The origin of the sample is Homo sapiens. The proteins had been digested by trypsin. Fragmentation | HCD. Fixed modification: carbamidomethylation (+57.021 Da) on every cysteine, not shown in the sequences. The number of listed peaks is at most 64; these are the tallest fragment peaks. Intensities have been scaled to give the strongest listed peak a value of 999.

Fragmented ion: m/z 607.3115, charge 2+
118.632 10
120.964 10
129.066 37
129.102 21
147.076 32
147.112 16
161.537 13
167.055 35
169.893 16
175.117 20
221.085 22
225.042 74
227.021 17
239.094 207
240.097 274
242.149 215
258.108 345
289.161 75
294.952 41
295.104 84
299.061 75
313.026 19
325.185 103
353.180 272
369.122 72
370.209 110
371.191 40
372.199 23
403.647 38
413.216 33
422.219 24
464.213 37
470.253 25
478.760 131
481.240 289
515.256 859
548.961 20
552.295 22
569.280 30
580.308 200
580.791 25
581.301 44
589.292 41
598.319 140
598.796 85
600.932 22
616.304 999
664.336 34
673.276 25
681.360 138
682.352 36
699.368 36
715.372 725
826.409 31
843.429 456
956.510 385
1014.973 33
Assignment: Q[Deamidated]QLQVTPENR (favoured) or QQ[Deamidated]LQVTPENR (outside chance)
Taxon: Homo sapiens
Fragment ions (first sequence):
175.117 y(1)
240.097 b(2)-H2O
242.149 QL internal
258.108 b(2)
289.161 y(2)
353.180 b(3)-H2O
370.209 QLQ internal
371.191 b(3)
413.216 y(7)-H2O^2
422.219 y(7)^2
478.760 y(8)^2
481.240 b(4)-H2O
515.256 y(4)
580.308 b(5)-H2O
598.319 b(5)
598.796 p-NH3^2
616.304 y(5)
681.360 b(6)-H2O
699.368 b(6)
715.372 y(6)
826.409 y(7)-NH3
843.429 y(7)
956.510 y(8)